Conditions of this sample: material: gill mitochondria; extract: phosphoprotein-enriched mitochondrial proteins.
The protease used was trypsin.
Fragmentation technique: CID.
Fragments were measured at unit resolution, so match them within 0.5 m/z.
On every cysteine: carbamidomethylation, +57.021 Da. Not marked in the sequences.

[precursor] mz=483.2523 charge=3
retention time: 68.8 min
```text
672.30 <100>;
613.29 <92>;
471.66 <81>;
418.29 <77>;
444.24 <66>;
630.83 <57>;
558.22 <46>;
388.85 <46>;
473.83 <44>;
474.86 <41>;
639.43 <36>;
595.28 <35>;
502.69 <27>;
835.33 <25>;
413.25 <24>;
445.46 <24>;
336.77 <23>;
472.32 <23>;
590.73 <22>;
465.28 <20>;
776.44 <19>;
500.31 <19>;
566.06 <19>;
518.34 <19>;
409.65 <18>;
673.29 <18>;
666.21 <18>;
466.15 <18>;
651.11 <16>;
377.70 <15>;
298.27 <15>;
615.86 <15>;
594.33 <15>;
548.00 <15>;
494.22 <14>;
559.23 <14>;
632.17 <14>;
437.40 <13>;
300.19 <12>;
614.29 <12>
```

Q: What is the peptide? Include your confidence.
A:
* VAEISLYNNPEAK (prob. 0.99)

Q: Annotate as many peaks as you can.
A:
444.24,y4
558.22,y5
672.30,y6
336.77,y6++
835.33,y7
418.29,y7++
518.34,y9++
639.43,y11++
300.19,b3
413.25,b4
500.31,b5
613.29,b6
776.44,b7
388.85,b7++
502.69,b9++
615.86,b11++
298.27,b6-H2O++
559.23,y5 isotope
614.29,b6 isotope
673.29,y6 isotope

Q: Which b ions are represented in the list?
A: b3, b4, b5, b6, b7, b9 and b11.

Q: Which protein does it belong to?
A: Uncharacterized protein (CGI_10004952, K1Q2W7), residues 48 to 60 (shared; other genes: 1).

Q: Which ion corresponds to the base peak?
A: Assignment for m/z 672.30: y6, i.e. the last 6 residues (NNPEAK), charge 1+.